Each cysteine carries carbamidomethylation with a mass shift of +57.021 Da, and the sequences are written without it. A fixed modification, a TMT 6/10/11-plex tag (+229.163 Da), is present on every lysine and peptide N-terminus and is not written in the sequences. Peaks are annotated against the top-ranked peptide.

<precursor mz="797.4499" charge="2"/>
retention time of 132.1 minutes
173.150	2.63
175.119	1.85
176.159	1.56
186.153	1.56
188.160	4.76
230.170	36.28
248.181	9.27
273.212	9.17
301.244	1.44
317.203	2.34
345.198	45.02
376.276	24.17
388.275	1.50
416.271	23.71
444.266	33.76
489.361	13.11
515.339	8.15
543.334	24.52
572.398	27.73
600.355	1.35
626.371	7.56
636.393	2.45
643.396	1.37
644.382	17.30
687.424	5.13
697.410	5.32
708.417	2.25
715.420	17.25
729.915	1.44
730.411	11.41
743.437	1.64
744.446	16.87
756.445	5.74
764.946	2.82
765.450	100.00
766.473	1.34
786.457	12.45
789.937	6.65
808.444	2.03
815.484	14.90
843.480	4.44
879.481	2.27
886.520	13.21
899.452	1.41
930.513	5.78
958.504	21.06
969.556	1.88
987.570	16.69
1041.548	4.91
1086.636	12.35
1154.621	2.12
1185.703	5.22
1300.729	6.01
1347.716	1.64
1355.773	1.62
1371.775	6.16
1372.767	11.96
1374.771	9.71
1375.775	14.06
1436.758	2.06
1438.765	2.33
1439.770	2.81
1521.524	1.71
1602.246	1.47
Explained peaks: y1 +K = 376.276, y2 +L = 489.361, y3 +M(ox) = 636.393, y5 +GD = 808.444, y6 +A = 879.481, b1 +D = 345.198, b2 +V = 444.266, b3 +V = 543.334, b4 +T = 644.382, b5 +A = 715.420, b6 +A = 786.457, b7 +G = 843.480, b8 +D = 958.504, y3-CH4SO = 572.398, y5-CH4SO = 744.446, y7-CH4SO = 886.520, y8-CH4SO = 987.570, y9-CH4SO = 1086.636, y10-CH4SO = 1185.703, b4-H2O = 626.371, b5-H2O = 697.410, b9-CH4SO = 1041.548, b10-CH4SO = 1154.621, a1 = 317.203, a2 = 416.271, a3 = 515.339, a5 = 687.424, a7 = 815.484, a8 = 930.513, prec-CH4SO++ = 765.450, intact tag = 230.170
Plausible peptides:
1. DVVTAAGDM(ox)LK	99%
Molecular formula: C63[13C]8H122N14[15N]2O22S; Precursor mass error: +0.2 ppm; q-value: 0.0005; Protein: Prosaposin (PSAP, P07602); Protein positions: 68-78; Species: Homo sapiens

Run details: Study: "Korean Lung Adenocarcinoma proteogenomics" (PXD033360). The origin of the sample is Homo sapiens. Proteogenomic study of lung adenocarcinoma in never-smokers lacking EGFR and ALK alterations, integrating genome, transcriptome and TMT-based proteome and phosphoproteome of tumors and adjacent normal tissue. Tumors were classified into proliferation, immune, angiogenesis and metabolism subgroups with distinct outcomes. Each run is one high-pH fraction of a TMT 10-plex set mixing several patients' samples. Sample details: material: lung tissue; clinical group: never-smoker lung adenocarcinoma without EGFR or ALK alteration; extract: tryptic peptides, high-pH reversed-phase fraction, global proteome; fraction: 12. Proteolysis: trypsin. Instrument used: Q Exactive. Fragmentation used: HCD.